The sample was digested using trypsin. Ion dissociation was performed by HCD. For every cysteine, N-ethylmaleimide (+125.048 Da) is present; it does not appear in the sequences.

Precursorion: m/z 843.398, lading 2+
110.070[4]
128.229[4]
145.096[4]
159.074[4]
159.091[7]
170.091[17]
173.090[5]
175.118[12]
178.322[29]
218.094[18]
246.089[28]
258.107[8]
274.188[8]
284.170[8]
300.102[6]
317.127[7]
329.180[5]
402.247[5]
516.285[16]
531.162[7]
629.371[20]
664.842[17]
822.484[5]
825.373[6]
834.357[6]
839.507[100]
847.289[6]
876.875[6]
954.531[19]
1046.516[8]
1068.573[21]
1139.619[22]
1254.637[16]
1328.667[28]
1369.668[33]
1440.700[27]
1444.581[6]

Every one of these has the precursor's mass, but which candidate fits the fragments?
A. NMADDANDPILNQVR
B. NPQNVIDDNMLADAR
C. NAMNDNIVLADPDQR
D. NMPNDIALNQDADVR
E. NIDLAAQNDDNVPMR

Option A: NMADDANDPILNQVR. The counts of b and y ions that match are 15 for A, 1 for B, 3 for C, 4 for D and 1 for E.

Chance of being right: 99%
Peak assignments:
mz,ion
175.118,y1
218.094,a2
246.089,b2
274.188,y2
300.102,b3-NH3
317.127,b3
402.247,y3
516.285,y4
629.371,y5
822.484,y7-NH3
839.507,y7
847.289,b8
954.531,y8
1068.573,y9
1139.619,y10
1254.637,y11
1369.668,y12
1440.700,y13